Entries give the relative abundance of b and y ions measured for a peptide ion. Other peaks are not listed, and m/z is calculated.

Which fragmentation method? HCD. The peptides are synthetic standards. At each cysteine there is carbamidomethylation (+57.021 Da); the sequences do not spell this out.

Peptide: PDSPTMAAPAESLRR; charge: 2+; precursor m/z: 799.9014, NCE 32
175.119 7 y1
213.087 2 b2
300.119 3 b3
531.336 3 y4
629.260 2 b6
650.346 7 y12++
693.862 100 y13++
751.375 2 y14++
828.469 6 y7
899.506 3 y8
970.543 3 y9
1424.684 2 b14

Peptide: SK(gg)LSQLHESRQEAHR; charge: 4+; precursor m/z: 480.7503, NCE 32
175.119 19 y1
330.177 8 b2
383.215 6 y3
383.855 22 y9+++
421.550 4 y10+++
442.228 24 y7++
443.261 4 b3
464.236 3 y11+++
493.247 55 y12+++
506.750 40 y8++
512.258 2 y4
530.941 100 y13+++
575.279 72 y9++
611.654 3 y14+++
631.821 43 y10++
640.316 6 y5
658.352 3 b5
695.850 29 y11++
739.366 65 y12++
771.436 2 b6
795.908 26 y13++
796.417 21 y6

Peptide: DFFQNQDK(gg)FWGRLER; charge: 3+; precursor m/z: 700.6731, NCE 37
175.119 54 y1
263.103 48 b2
304.162 6 y2
315.688 8 y5++
408.727 10 y6++
410.171 7 b3
417.246 10 y3
482.262 15 y7++
603.331 100 y8++
630.368 6 y5
660.844 30 y9++
724.873 29 y10++
781.895 98 y11++
816.448 6 y6
845.924 44 y12++
919.458 56 y13++
963.516 4 y7

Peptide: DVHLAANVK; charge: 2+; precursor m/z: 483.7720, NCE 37
147.113 45 y1
215.103 3 b2
216.134 1 y4++
246.181 20 y2
352.162 100 b3
360.224 14 y3
376.724 70 y7++
426.259 3 y8++
431.261 21 y4
465.246 27 b4
502.298 56 y5
536.283 23 b5
607.320 23 b6
615.382 47 y6
721.363 10 b7
752.441 9 y7

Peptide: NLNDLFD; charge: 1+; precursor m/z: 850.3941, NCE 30
228.134 81 b2
281.113 15 y2
342.177 15 b3
394.197 6 y3
457.204 100 b4
570.288 17 b5
717.357 4 b6

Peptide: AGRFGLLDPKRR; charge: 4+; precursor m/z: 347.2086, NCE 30
175.119 7 y1
278.688 100 y4++
285.167 2 b3
336.201 4 y5++
392.743 10 y6++
438.930 11 y11+++
449.285 2 y7++
459.315 1 y3
477.796 2 y8++
489.257 7 b5
551.330 2 y9++
556.368 1 y4
602.341 5 b6

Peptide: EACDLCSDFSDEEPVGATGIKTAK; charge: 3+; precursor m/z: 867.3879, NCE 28
147.113 5 y1
201.087 6 b2
218.150 5 y2
319.198 11 y3
359.727 3 y7++
361.118 9 b3
423.756 9 y9++
447.293 18 y4
473.290 2 y10++
476.145 11 b4
521.816 48 y11++
560.377 3 y5
586.338 4 y12++
589.229 11 b5
617.398 13 y6
650.859 4 y13++
708.372 4 y14++
718.446 24 y7
749.259 5 b6
751.888 14 y15++
789.483 10 y8
825.423 19 y16++
846.504 61 y9
882.936 15 y17++
926.452 39 y18++
945.573 13 y10
951.318 5 b8
1006.467 57 y19++
1042.625 100 y11
1063.010 19 y20++
1098.387 2 b9
1120.523 20 y21++
1171.668 14 y12
1200.538 11 y22++
1300.711 11 y13
1415.738 8 y14
1429.488 3 b12
1502.770 11 y15
1558.531 2 b13
1649.838 3 y16

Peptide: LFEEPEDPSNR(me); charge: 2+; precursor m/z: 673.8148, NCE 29
189.135 7 y1
261.160 40 b2
390.210 22 y3
414.696 35 y7++
487.262 56 y4
519.245 10 b4
602.289 9 y5
731.332 5 y6
828.385 100 y7
957.420 19 b8
1086.470 23 y9

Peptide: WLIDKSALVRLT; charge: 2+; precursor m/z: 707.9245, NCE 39
120.066 3 y1
233.150 3 y2
300.171 100 b2
389.251 19 y3
413.255 4 b3
444.287 11 y8++
488.319 18 y4
501.801 7 y9++
528.282 2 b4
558.343 4 y10++
591.853 2 b10++
601.403 21 y5
614.885 4 y11++
672.440 39 y6
759.472 98 y7
887.567 70 y8
1002.594 65 y9
1115.678 51 y10
1228.762 7 y11

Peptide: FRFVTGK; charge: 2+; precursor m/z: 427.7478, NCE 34
147.113 100 y1
204.134 74 y2
304.177 43 b2
305.182 39 y3
326.184 4 b5++
354.214 4 y6++
404.250 5 y4
451.245 42 b3
550.314 57 b4
551.319 31 y5
651.361 36 b5
707.420 8 y6
708.383 70 b6

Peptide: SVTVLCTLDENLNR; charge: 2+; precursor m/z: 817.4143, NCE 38
175.119 37 y1
187.108 69 b2
288.155 81 b3
289.162 23 y2
387.224 16 b4
402.246 11 y3
516.289 37 y4
645.331 97 y5
760.358 48 y6
873.442 39 y7
974.490 71 y8
1134.521 100 y9
1247.605 82 y10
1346.673 13 y11
1447.721 10 y12